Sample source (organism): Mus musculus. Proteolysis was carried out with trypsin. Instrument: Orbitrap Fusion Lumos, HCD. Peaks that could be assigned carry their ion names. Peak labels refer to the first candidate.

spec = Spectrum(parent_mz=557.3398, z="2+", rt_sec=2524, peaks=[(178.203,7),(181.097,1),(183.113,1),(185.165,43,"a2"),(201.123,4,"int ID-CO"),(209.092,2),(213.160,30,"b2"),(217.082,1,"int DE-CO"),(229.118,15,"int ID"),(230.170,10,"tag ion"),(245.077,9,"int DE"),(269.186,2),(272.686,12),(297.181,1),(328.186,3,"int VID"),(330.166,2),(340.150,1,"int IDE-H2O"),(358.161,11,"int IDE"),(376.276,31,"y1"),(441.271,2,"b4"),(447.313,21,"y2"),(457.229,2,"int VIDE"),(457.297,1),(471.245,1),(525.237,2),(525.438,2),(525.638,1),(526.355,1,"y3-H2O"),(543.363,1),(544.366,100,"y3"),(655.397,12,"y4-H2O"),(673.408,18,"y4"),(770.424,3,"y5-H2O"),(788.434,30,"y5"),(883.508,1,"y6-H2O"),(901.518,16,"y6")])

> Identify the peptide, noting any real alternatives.
1. LVIDEPAK[+229.1629] (confidence 0.99)

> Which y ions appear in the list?
y1, y2, y3, y4, y5 and y6.

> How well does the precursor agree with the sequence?
theoretical_mz=557.3395; error=+0.6 ppm.

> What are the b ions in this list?
b2 and b4.

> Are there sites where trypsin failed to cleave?
None present.